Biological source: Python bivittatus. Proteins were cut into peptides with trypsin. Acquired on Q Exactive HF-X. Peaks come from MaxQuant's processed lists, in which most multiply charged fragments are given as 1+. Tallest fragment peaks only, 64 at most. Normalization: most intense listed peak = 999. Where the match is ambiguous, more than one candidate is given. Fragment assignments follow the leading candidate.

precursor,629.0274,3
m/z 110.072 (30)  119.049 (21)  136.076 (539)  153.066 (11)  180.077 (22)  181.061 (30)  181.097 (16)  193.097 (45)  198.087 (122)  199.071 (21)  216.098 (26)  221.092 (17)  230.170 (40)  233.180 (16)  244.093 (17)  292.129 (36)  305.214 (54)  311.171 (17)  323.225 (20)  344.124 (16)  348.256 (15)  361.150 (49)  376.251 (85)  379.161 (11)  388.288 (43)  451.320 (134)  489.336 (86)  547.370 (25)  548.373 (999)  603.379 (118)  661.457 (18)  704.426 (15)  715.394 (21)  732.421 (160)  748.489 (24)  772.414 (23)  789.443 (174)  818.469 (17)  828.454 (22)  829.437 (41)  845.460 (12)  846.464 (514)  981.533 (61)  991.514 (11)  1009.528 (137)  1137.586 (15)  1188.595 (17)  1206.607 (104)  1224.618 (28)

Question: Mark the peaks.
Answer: 451.320 (y1+) | 548.373 (y2+) | 661.457 (y3+) | 748.489 (y4+) | 376.251 (b1+) | 489.336 (b2+) | 603.379 (b3+) | 732.421 (b4+) | 789.443 (b5+) | 846.464 (b6+) | 1009.528 (b7+) | 1137.586 (b8+) | 1224.618 (b9+) | 715.394 (b4-NH3+) | 772.414 (b5-NH3+) | 828.454 (b6-H2O+) | 829.437 (b6-NH3+) | 991.514 (b7-H2O+) | 1206.607 (b9-H2O+) | 348.256 (a1+) | 704.426 (a4+) | 818.469 (a6+) | 981.533 (a7+) | 193.097 (int GY-CO) | 198.087 (int QS-H2O) | 216.098 (int QS) | 221.092 (int GY) | 244.093 (int NE) | 292.129 (int YQ) | 361.150 (int YQS-H2O) | 379.161 (int YQS) | 136.076 (imm(Y)) | 305.214 (intact tag)

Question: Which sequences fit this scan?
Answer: [+304.2071]-ALNEGGYQSIPK[+304.2071]
Estimated probability: 99%